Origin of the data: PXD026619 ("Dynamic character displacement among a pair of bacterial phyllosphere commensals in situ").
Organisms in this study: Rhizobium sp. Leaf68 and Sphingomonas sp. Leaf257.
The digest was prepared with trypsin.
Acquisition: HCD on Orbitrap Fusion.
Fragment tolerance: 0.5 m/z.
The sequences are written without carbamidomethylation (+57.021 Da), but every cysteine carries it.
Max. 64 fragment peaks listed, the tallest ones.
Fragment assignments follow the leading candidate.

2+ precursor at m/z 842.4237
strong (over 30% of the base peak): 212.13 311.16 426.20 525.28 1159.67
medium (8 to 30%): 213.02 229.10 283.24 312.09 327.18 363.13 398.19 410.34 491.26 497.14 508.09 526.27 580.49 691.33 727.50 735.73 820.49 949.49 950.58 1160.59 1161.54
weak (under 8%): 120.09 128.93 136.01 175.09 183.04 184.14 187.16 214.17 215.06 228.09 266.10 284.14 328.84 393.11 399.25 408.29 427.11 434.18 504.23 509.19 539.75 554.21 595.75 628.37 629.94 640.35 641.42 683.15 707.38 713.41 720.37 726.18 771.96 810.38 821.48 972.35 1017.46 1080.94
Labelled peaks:
y1 175.09
y3 363.13
y4 434.18
y5 491.26
y7 691.33
y8 820.49
y9 949.49
y11 1159.67
y11(2+) 580.49
y12(2+) 629.94
y14(2+) 735.73
b4 426.20
b5 525.28
b4-H2O 408.29
a2 187.16
a4 398.19
a7 707.38
b4 isotope 427.11
b5 isotope 526.27
y8 isotope 821.48
y11 isotope 1160.59
Likeliest peptide: VDPNVPIEETVGAMGR
Confidence: secure
Error: +1.8 ppm
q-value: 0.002
Precursor neutral mass: 1682.833 Da
Order not fixed by the main ion series: V1-D2, P3-N4, P6-I7, T10-V11, M14-G15